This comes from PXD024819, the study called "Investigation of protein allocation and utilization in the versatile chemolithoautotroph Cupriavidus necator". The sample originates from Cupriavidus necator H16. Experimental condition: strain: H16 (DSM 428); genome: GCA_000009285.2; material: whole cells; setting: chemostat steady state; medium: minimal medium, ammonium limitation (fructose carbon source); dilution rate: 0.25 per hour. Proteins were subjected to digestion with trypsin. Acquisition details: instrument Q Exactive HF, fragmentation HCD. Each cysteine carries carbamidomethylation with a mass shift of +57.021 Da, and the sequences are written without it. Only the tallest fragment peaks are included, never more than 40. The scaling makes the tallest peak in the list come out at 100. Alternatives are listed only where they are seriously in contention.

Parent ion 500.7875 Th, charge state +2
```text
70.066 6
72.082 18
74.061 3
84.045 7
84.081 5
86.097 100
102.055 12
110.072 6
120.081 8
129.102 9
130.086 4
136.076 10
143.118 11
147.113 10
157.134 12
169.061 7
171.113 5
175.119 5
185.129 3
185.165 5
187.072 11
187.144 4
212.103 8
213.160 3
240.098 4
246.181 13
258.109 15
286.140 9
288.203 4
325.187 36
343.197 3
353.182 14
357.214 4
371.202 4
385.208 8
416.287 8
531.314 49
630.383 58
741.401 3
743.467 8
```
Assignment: EQIVEAIAK
Probability correct: 98%
PTMs: none | Formula: C44H77N11O15 | Calculated mass: 999.5601 Da | Precursor mass error: +0.4 ppm | Explained intensity: 68% | Cleavages seen: 4 of 8 | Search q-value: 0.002 | Residues the ladder does not order: E1-Q2, E5-A8
Annotated peaks: immonium V 72.082 | immonium E-H2O 84.045 | immonium K-NH3 84.081 | immonium L/I 86.097 | a1 102.055 | y1-H2O 129.102 | y1-NH3 130.086 | y1 147.113 | int. AI-CO 157.134 | int. AI 185.129 | int. IV-CO 185.165 | int. IV 213.160 | b2-H2O 240.098 | b2 258.109 | a3 343.197 | b3-H2O 353.182 | int. EAIA 385.208 | y5 531.314 | y6 630.383 | y7 743.467